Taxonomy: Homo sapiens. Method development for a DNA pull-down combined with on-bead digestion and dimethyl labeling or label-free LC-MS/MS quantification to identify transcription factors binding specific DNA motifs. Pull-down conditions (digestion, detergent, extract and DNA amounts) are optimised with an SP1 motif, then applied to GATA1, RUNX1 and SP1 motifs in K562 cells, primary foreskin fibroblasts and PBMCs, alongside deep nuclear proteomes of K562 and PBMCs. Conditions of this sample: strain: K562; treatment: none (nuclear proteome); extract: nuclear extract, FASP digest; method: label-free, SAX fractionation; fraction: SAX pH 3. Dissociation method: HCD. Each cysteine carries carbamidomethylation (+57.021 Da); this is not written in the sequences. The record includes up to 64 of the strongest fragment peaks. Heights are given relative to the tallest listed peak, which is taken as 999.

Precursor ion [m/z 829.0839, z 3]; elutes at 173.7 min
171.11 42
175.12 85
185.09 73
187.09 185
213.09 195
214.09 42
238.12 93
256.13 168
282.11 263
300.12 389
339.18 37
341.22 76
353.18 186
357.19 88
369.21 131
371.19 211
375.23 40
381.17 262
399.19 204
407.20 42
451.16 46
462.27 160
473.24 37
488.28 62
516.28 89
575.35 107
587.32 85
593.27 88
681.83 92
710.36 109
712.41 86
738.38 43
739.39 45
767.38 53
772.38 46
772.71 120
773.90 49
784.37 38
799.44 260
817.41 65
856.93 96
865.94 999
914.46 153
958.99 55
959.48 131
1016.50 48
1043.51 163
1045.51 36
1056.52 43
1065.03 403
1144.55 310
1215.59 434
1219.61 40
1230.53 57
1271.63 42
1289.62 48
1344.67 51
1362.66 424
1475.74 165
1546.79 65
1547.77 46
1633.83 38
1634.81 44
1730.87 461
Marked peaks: y1+ 175.12, y3+ 375.23, y4+ 462.27, y5+ 575.35, y6+ 712.41, y7+ 799.44, y8+ 914.46, y9+ 1043.51, y10+ 1144.55, y11+ 1215.59, y12+ 1362.66, y12++ 681.83, y13+ 1475.74, y13++ 738.38, y14+ 1546.79, y14++ 773.90, y15+ 1633.83, y15++ 817.41, y16+ 1730.87, y16++ 865.94, y18++ 958.99, y19++ 1016.50, y20++ 1065.03, y20+++ 710.36, y21+++ 772.38, b2+ 171.11, b3+ 357.19, y12-H2O+ 1344.67, y16-H2O++ 856.93, y20-NH3++ 1056.52, b3-H2O+ 339.18, PS internal 185.09, PD internal 213.09, PSA-H2O internal 238.12, PSA internal 256.13, PDS-H2O internal 282.11, PDS internal 300.12, PSAL internal 369.21, SVPS internal 371.19, PDSV internal 399.19, PSALF internal 516.28, PSALFA internal 587.32, y21+++ isotope 772.71
Suggested sequence: GLWPDSVPSALFATEDSHLSTVR (high, 99%)
Modified residues: none; Formula: C111H169N29O36; Mass error: +0.5 ppm; Intensity explained: 82%; Cleavages seen: 19 of 22; Source protein: Midasin (MDN1, Q9NU22); Residues: 2433-2455; Species: Homo sapiens; Order not fixed by the main ion series: G1-L2, S6-V7, T21-V22